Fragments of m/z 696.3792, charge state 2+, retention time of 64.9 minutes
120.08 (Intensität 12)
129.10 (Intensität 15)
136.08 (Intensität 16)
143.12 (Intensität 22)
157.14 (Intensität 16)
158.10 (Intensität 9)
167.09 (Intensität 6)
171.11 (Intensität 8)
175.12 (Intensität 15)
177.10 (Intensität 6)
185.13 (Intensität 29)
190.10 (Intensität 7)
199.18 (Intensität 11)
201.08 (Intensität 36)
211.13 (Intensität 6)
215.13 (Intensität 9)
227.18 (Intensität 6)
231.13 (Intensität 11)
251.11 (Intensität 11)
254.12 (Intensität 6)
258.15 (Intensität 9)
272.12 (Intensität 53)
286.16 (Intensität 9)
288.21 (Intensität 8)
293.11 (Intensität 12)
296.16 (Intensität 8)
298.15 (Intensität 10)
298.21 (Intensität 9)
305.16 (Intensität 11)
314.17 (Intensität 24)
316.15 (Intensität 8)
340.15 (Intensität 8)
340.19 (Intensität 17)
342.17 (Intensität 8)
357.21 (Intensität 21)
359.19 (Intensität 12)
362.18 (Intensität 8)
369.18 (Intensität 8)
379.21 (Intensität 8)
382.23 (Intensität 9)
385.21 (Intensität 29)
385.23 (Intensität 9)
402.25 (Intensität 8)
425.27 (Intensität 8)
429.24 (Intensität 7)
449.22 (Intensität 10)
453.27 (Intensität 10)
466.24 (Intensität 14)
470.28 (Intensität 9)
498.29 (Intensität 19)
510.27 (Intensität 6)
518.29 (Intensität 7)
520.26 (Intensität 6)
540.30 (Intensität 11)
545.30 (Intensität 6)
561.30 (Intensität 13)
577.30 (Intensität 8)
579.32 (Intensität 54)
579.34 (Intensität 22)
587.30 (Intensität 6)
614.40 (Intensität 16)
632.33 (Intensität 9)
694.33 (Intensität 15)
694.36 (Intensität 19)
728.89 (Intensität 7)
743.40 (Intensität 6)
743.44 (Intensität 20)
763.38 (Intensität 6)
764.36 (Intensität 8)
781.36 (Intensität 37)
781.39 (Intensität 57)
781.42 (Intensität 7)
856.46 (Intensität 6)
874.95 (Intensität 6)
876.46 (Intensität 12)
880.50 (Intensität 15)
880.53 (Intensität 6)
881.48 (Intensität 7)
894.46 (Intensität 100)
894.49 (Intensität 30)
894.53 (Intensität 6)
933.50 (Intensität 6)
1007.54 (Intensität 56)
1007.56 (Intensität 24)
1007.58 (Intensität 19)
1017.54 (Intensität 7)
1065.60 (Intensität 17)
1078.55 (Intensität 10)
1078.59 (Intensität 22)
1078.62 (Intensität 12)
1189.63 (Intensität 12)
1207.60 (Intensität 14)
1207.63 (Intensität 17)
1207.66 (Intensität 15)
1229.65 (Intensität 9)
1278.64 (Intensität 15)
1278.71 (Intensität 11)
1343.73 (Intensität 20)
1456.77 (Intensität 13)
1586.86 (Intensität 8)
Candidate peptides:
#1 IAEALLSDLSGFR [confident, 99%]
Molecular formula: C62H102N16O20; Calculated mass: 1390.7456 Da; Explained intensity: 41%; Backbone bonds with an ion: 10 of 12; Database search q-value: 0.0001; Taxon: Mus musculus; Order not shown by the fragments: I1-A2, G11-F12
Peak assignments:
m/z 120.08: imm(F)
m/z 157.14: a2
m/z 175.12: y1
m/z 185.13: b2
m/z 258.15: int LSG
m/z 272.12: int AEA
m/z 296.16: b3-H2O
m/z 305.16: y2-NH3
m/z 314.17: b3
m/z 316.15: int LSD
m/z 362.18: y3-NH3
m/z 379.21: y3
m/z 385.21: b4
m/z 449.22: y4-NH3
m/z 466.24: y4
m/z 498.29: b5
m/z 579.32: y5
m/z 694.36: y6
m/z 763.38: y7-H2O
m/z 764.36: y7-NH3
m/z 781.39: y7
m/z 876.46: y8-H2O
m/z 894.46: y8
m/z 1007.56: y9
m/z 1078.59: y10
m/z 1189.63: y11-H2O
m/z 1207.63: y11

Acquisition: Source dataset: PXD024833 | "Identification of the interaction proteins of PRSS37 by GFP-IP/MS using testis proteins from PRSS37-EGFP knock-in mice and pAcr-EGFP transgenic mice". Taxon: Mus musculus. Sample conditions: material: testis; genotype: PRSS37-EGFP knock-in heterozygous; extract: anti-GFP immunoprecipitation. Protein cleavage by trypsin. Acquired on TripleTOF 5600.